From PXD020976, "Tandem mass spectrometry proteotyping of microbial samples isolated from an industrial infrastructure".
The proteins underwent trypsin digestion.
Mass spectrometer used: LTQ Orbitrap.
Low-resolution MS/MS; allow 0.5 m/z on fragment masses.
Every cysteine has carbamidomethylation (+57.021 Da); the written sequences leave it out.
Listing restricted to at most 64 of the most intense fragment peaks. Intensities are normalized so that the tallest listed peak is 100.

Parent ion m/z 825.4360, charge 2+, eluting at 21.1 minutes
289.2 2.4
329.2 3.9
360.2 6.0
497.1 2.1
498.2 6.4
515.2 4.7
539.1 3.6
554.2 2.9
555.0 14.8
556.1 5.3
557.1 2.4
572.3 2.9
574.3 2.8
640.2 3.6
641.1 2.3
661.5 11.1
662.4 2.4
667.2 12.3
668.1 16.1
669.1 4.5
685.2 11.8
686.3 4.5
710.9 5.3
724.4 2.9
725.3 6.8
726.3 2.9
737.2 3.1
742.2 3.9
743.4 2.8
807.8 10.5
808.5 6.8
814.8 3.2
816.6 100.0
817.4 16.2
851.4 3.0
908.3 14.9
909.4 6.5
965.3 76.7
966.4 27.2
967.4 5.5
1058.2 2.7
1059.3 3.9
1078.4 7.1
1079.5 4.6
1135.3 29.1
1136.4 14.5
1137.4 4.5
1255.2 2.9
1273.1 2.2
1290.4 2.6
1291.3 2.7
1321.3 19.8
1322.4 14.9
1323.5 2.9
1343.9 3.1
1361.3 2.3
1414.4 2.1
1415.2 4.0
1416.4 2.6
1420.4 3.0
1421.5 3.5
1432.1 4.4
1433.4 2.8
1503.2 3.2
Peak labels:
289.2  y3
360.2  y4
497.1  b4-H2O
498.2  b4-NH3
515.2  b4
554.2  b5-H2O
555.0  b5-NH3
574.3  y6
661.5  y13 2+
667.2  b6-H2O
668.1  b6-NH3
669.1  b6-NH3 M+1
685.2  b6
686.3  b6 M+1
710.9  y14 2+
724.4  b7-H2O
725.3  b7-NH3
726.3  b7-NH3 M+1
737.2  y7
742.2  b7
816.6  precursor-H2O 2+
851.4  y8
908.3  y9
909.4  y9 M+1
965.3  y10
966.4  y10 M+1
1059.3  b10-NH3
1078.4  y11
1079.5  y11 M+1
1135.3  y12
1136.4  y12 M+1
1290.4  b12
1321.3  y13
1322.4  y13 M+1
1361.3  b13
1414.4  b14-H2O
Hits:
1. QTVWGIGGNYTIAAAK (99%)
PTMs: none
Molecular formula: C75H116N20O22
Theoretical neutral mass: 1648.8573 Da
Error: +0.1 ppm
Matched intensity: 80%
Backbone bonds with an ion: 11 of 15
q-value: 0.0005
Stretches of unproven order: Q1-T2, T11-I12, A14-K16